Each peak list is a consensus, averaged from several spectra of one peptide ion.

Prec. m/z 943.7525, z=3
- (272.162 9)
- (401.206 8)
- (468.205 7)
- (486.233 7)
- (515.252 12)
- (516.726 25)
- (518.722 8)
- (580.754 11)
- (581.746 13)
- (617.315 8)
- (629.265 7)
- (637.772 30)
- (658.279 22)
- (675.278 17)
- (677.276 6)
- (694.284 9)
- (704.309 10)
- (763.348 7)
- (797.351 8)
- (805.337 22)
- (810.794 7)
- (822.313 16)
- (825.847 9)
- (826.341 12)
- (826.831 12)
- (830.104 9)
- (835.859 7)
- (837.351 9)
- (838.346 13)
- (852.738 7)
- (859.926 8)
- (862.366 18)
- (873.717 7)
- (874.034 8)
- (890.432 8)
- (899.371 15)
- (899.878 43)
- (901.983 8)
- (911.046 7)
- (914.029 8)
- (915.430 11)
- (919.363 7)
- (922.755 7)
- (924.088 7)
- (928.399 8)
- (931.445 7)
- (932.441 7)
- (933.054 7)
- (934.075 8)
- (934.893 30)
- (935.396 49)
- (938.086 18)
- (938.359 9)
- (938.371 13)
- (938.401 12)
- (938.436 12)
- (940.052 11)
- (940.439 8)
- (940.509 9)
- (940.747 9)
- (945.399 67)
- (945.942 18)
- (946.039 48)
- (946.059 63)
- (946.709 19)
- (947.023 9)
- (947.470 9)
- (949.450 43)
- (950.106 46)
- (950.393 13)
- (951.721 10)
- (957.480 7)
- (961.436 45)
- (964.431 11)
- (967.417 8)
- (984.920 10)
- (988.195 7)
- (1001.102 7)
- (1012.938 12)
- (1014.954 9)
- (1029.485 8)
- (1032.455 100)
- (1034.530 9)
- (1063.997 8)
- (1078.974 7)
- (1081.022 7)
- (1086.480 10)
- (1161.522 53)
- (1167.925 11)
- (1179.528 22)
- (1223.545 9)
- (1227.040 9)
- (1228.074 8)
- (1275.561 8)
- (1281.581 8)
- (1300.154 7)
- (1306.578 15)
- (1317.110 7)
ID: M(+15.99)APNEVFGVAFNGGFN(+0.98)QPIM(+15.99)C(+57.02)GGEPR 50%; alternatively M(+15.99)APNEVFGVAFNGGFNQ(+0.98)PIM(+15.99)C(+57.02)GGEPR 30%; alternatively M(+15.99)APNEVFGVAFN(+0.98)GGFNQPIM(+15.99)C(+57.02)GGEPR 20%
Peaks accounted for (first sequence): 1032.455 (b10), 1161.522 (b11-H2O), 935.396 (y8), 961.436 (b9), 934.893 (y17(2+)), 516.726 (y9(2+)), 805.337 (b7), 658.279 (b6), 1179.528 (b11), 938.086 (prec-NH3(3+)), 862.366 (b8), 675.278 (y6), 822.313 (y7), 899.371 (y16(2+)), 826.831 (y15(2+) iso2), 826.341 (y15(2+) iso1), 1012.938 (y19(2+)), 515.252 (y5), 580.754 (y10(2+)), 1086.480 (y20(2+)), 272.162 (y2), 825.847 (y15(2+)), 401.206 (y3), 486.233 (QPIM(+15.99) internal), 629.265 (y11-H2O(2+)), 468.205 (y8(2+))

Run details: The material is from Zea mays. The fragmentation method was CID.